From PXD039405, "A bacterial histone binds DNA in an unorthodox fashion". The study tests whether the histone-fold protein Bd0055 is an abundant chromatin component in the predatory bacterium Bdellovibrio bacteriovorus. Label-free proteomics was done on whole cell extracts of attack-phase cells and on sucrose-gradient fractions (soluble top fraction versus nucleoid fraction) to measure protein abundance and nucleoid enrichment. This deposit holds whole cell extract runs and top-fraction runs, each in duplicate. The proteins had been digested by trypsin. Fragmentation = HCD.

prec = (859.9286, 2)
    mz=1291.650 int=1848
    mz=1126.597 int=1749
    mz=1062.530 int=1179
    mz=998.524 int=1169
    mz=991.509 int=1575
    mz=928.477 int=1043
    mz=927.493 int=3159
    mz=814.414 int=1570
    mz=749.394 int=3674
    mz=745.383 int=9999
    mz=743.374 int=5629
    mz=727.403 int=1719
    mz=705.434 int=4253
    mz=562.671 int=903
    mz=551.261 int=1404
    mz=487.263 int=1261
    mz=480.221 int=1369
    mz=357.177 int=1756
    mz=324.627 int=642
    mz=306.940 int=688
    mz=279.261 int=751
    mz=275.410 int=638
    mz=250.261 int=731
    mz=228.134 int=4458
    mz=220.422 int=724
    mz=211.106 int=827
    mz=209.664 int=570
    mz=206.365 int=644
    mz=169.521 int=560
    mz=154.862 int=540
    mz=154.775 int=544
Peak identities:
b2-NH3	211.106
b2	228.134
b3	357.177
y4	480.221
y5-CH4SO	487.263
y5	551.261
y8-CH4SO	814.414
y9	991.509
y10	1062.530
y11-CH4SO	1126.597
y12	1291.650
Putative peptide: VQEATQAINNVAGTM[+15.9949]R
ID confidence: fairly high, 90%
Competing matches: none
Molecular formula: C69H119N23O26S
Precursor error: +0.5 ppm
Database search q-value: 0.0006
Organism: Bdellovibrio bacteriovorus
Observed mass: 1717.843 Da